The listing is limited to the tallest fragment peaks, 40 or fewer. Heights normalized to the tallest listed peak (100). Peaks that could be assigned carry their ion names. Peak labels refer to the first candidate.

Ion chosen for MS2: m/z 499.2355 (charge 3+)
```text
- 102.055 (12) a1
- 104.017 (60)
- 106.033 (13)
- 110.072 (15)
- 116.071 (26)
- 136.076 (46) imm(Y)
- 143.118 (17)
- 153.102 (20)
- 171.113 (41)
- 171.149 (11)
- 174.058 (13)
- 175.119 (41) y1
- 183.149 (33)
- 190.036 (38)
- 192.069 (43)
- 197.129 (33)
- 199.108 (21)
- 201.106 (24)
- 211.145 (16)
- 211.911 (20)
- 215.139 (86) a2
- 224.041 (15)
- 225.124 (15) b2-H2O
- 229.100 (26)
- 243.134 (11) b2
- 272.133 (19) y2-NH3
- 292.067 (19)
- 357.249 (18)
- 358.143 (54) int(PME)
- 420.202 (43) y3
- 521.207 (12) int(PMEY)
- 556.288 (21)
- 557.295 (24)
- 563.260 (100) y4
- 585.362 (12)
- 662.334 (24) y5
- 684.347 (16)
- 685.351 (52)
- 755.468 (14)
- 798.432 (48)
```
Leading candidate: ELPMEYAVE[Methyl]MNR (tentative)
Observed mass: 1494.685 Da

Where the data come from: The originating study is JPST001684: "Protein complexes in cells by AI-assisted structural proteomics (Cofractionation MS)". The biological source of the sample is Bacillus subtilis subsp. subtilis str. 168. Conditions of this sample: strain: 168. Proteins were subjected to digestion with trypsin. What were the spectra measured on? Q Exactive.